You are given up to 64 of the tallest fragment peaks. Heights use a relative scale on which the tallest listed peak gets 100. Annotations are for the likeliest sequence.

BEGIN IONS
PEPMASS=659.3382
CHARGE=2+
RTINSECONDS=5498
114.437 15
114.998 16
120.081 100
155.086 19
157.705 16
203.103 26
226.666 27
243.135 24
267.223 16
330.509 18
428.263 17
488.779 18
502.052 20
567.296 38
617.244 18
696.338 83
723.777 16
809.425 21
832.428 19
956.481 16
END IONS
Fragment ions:
567.30 b(2)
696.34 b(3)
809.43 b(4)
956.48 b(5)
243.14 y(2)-H2O
120.08 imm. F
Sequence: [TMTpro]-C[Methylthio]LELFTEL
Estimated probability: 95%
Mods: a TMTpro tag on the N-terminus and methylthio (MMTS) blocking on C1
Elemental formula: C53[13C]7H97N9[15N]2O17S2
Calculated mass: 1316.6681 Da
Precursor mass error: -4.7 ppm
Matched intensity: 52%
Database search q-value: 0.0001
Protein: Heat shock protein HSP 90-alpha (HSP90AA1, P07900)
Location: 420-427
Organism: Homo sapiens
Observed mass: 1316.662 Da
Specificity: one end was not made by the enzyme
Stretches of unproven order: C1-L2, T6-L8

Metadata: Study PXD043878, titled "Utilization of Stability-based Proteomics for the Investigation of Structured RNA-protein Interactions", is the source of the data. Source organism: Homo sapiens. Sample conditions: strain: LNCaP; material: nuclear lysate. The digest was prepared with trypsin. Instrument = Orbitrap Exploris 480; fragmentation = HCD.